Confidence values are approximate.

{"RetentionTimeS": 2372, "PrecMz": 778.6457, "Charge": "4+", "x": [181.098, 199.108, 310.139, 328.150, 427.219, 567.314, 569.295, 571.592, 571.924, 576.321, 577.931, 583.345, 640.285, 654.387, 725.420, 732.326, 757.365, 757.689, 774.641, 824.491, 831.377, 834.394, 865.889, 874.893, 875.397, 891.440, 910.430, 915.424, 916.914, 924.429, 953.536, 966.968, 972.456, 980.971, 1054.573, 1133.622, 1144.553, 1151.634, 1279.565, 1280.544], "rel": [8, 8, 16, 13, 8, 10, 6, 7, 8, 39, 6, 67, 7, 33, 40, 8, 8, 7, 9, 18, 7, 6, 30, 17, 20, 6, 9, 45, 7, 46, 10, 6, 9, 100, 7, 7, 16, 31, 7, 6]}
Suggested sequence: VC[+57.0215]DFHLNHQQPSPTSVLPTEVAAPPLEK
Match probability: 0.90
Other possibilities: none found
Chemical formula: C138H215N37O43S
Precursor mass error: +1.3 ppm
Share of listed intensity explained: 88%
Stretches of unproven order: V1-Q10, P11-S12, P13-T14, P24-K28
Fragment matches:
- y5, 583.35
- y6, 654.39
- y7, 725.42
- y8, 824.49
- y9, 953.54
- y10, 1054.57
- y11, 1151.63
- y11²⁺, 576.32
- b10, 1279.57
- b10²⁺, 640.29
- b12²⁺, 732.33
- b14²⁺, 831.38
- b15²⁺, 874.89
- b16²⁺, 924.43
- b17²⁺, 980.97
- b20²⁺, 1144.55
- y11-H2O, 1133.62
- y11-H2O²⁺, 567.31
- b15-H2O²⁺, 865.89
- b16-H2O²⁺, 915.42
- b17-NH3²⁺, 972.46
- internal PT-H2O, 181.10
- internal PT, 199.11
- internal PTE-H2O, 310.14
- internal PTE, 328.15
- internal PTEV, 427.22
- internal PSPTSV, 569.30
- b15²⁺+i, 875.40

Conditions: Conditions of this sample: run type: standard. Precursor fragmentation: HCD. Origin: chemical peptide synthesis.